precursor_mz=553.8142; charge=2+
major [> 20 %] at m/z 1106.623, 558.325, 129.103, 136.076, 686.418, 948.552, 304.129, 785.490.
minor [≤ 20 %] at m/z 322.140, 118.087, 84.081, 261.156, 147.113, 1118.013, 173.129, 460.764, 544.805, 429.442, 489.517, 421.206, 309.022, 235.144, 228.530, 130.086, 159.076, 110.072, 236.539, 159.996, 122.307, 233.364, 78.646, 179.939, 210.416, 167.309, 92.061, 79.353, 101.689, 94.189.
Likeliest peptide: GTYVKPLSNK, 0.99
Modified residues: none | Cleavages seen: 6 of 9 | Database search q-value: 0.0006 | Protein: Peroxisomal acyl-coenzyme A oxidase 1 (ACOX1, Q15067) | Location: 263-272 | Protein's organism: Homo sapiens | Neutral mass: 1105.614 Da | Residues whose order the peaks leave open: G1-T2, P6-S8
Ions assigned: [(84.081, "imm K-NH3"), (129.103, "y1-H2O"), (130.086, "y1-NH3"), (136.076, "imm Y"), (147.113, "y1"), (159.076, "b2"), (261.156, "y2"), (304.129, "b3-H2O"), (322.140, "b3"), (421.206, "b4"), (544.805, "p-H2O++"), (558.325, "y5"), (686.418, "y6"), (785.490, "y7"), (948.552, "y8"), (1106.623, "p")]

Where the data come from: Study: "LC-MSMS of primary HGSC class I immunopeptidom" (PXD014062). The material is from Homo sapiens. Sample details: material: ovarian tumor tissue; clinical group: high-grade serous ovarian carcinoma; extract: MHC class I immunoprecipitated peptides (W6/32). The samples were not digested with a protease. Tandem mass spectra were obtained on Q Exactive HF.